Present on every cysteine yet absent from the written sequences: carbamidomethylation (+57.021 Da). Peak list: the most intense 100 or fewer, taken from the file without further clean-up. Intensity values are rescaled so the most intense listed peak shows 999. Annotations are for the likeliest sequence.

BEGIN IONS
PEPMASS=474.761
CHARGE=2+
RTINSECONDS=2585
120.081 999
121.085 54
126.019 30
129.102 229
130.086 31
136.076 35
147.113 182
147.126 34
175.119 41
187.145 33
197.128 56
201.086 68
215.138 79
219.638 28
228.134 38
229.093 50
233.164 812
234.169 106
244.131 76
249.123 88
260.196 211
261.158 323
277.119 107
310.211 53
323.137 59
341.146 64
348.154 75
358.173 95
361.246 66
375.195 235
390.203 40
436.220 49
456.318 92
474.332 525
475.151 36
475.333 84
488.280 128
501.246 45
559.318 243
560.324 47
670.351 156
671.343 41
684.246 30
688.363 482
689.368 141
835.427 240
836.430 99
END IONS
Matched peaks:
147.113  y1
375.195  y3
488.280  y4
559.318  y5
835.427  y7
261.158  b2
390.203  b3
688.363  b6
129.102  y1-H2O
130.086  y1-NH3
244.131  y2-NH3
358.173  y3-NH3
670.351  b6-H2O
671.343  b6-NH3
233.164  a2
201.086  EA internal
228.134  LN internal
229.093  NN internal
249.123  FE-CO internal
277.119  FE internal
348.154  FEA internal
120.081  immonium F
121.085  immonium F iso1
234.169  a2 iso1
560.324  y5 iso1
689.368  b6 iso1
836.430  y7 iso1
Best candidate: LFEALNNK - high, 99%
Mods: none
Theoretical neutral mass: 947.5076 Da
Matched intensity: 76%
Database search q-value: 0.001
Observed mass: 947.507 Da
Specificity: one end was not made by the enzyme
Order not fixed by the main ion series: none

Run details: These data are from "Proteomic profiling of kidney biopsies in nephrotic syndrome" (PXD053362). The biological material was derived from Homo sapiens. Conditions of this sample: material: laser-microdissected kidney biopsy tissue (FFPE); clinical group: idiopathic nephrotic syndrome. Proteins were subjected to digestion with trypsin. Instrument and fragmentation method: Orbitrap Exploris 480, HCD.